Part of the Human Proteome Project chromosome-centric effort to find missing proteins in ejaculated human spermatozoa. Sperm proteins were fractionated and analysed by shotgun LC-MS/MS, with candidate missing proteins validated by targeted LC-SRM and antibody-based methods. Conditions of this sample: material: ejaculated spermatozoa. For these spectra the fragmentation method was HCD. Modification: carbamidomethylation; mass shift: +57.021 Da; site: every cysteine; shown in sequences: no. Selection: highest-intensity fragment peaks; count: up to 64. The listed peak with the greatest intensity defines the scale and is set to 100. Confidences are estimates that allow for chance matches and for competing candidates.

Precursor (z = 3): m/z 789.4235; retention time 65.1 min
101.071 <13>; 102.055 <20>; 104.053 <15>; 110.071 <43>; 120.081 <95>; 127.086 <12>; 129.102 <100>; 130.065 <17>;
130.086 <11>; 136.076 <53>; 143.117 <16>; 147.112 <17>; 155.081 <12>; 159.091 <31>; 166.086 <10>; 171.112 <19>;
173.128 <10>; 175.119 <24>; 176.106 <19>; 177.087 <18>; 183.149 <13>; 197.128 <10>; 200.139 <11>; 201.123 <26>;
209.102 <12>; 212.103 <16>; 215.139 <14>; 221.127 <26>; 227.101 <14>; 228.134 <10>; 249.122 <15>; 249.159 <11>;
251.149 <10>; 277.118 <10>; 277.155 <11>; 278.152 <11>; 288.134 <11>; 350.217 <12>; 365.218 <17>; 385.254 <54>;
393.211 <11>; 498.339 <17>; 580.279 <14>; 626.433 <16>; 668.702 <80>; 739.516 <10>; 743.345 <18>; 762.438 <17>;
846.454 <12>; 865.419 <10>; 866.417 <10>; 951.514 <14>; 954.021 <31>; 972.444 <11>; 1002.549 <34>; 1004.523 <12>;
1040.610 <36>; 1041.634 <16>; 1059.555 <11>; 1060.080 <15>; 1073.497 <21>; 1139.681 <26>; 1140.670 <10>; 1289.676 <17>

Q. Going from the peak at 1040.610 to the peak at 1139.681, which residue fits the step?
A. Here the gap is 99.071, a match for valine (V) with its residue mass of 99.068.

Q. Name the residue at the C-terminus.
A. Arginine, symbol R.

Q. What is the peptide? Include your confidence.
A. FTGGPPTQGPGMVVGDELKIPIR (very strong)

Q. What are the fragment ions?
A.
- imm. Q, 101.071
- imm. E, 102.055
- imm. M, 104.053
- imm. F, 120.081
- y1, 175.119
- internal GGP, 212.103
- a2, 221.127
- b2, 249.122
- a3, 278.152
- b3-H2O, 288.134
- y3, 385.254
- y4, 498.339
- y5, 626.433
- y6, 739.516
- y14^2, 762.438
- y16-NH3^2, 846.454
- y18^2, 954.021
- y19^2, 1002.549
- y9, 1040.610
- y10, 1139.681